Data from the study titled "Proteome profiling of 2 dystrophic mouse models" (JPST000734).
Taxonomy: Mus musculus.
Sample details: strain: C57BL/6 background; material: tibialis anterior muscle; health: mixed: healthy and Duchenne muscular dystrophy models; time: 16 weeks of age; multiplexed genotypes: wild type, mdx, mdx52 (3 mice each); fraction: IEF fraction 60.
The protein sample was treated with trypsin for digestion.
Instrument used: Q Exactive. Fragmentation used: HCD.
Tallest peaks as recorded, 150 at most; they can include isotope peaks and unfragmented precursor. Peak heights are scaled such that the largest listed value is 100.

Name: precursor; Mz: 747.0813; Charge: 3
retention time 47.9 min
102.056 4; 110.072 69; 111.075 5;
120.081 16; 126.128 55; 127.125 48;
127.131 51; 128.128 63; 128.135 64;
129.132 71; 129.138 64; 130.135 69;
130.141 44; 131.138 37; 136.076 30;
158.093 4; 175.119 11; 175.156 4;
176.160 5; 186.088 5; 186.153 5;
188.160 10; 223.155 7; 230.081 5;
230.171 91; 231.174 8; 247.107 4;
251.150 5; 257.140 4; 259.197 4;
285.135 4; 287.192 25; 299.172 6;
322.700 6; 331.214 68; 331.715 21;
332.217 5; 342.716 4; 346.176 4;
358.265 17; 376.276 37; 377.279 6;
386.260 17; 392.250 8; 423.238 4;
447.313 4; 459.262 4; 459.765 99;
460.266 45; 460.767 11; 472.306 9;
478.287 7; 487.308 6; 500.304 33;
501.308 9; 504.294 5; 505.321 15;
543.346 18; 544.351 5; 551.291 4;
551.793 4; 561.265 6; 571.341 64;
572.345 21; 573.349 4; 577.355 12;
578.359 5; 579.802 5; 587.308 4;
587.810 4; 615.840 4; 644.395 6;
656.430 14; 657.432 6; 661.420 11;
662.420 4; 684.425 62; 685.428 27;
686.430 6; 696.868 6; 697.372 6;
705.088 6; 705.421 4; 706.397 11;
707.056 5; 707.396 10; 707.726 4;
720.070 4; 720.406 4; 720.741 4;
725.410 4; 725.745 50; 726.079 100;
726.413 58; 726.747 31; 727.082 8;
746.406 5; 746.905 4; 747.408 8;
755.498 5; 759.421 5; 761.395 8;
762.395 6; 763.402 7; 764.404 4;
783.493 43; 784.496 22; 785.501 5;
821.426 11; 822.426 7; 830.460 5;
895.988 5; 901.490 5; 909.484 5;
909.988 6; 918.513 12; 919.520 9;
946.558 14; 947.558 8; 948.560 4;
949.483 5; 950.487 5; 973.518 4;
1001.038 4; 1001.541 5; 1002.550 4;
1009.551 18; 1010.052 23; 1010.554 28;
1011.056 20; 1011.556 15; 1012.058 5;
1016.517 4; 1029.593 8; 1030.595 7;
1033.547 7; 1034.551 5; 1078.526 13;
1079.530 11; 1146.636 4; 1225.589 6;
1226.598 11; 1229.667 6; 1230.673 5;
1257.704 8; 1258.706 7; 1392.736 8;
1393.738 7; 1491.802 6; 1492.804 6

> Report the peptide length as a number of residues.
Residues: 16.

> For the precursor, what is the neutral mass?
2238.222 Da, the result of (m/z minus 1.00728) times 3.

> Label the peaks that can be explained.
726.079 is precursor-CH4SO+++ M+1, 459.765 is y6++, 230.171 is intact tag, 129.132 is reporter, 130.135 is reporter, 331.214 is y3++, 128.135 is reporter, 571.341 is b4+, 129.138 is reporter, 128.128 is reporter, 684.425 is b5+, 726.413 is precursor-CH4SO+++ M+2, 126.128 is reporter, 127.131 is reporter, 725.745 is precursor-CH4SO+++, 127.125 is reporter, 460.266 is y6++ M+1, 130.141 is reporter, 783.493 is b6+, 131.138 is reporter, 376.276 is y1+, 500.304 is b3+, 726.747 is precursor-CH4SO+++ M+3, 136.076 is imm Y, 685.428 is b5+ M+1, 287.192 is b1+, 784.496 is b6+ M+1, 331.715 is y3++ M+1, 572.345 is b4+ M+1, 543.346 is a4+, 358.265 is a2+, 386.260 is b2+, 505.321 is y2+, 656.430 is a5+, 946.558 is b7+, 918.513 is y6+, 661.420 is y3+, 460.767 is y6++ M+2, 501.308 is b3+ M+1, 919.520 is y6+ M+1, 472.306 is a3+, 231.174 is intact tag M+1, 1392.736 is b11+, 947.558 is b7+ M+1, 1257.704 is b10-CH4SO+, 1029.593 is b8-CH4SO+, 1258.706 is b10-CH4SO+ M+1, 1393.738 is b11+ M+1, 1030.595 is b8-CH4SO+ M+1, 1033.547 is y7+, 377.279 is y1+ M+1, 644.395 is y3-NH3+, 487.308 is y2-H2O+, 322.700 is y3-NH3++, 1229.667 is y9-CH4SO+, 686.430 is b5+ M+2, 657.432 is a5+ M+1, 1492.804 is y11-CH4SO+ M+1, 1491.802 is y11-CH4SO+, 299.172 is int(NAI), 901.490 is y6-NH3+, 759.421 is y4-NH3+, 1230.673 is y9-CH4SO+ M+1, 830.460 is y5-NH3+, 1034.551 is y7+ M+1, 332.217 is y3++ M+2, 186.088 is int(NA), 785.501 is b6+ M+2, 544.351 is a4+ M+1, 755.498 is a6+, 573.349 is b4+ M+2, 158.093 is int(NA-CO), 259.197 is a1+, 1146.636 is y8+, 1016.517 is y7-NH3+, 948.560 is b7+ M+2, 662.420 is y3+ M+1, 102.056 is imm E

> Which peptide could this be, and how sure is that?
(+229.16)-GVNAIVYM(+15.99)IDAADREK(+229.16), 0.99

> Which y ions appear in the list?
y1, y2, y3, y6, y7 and y8.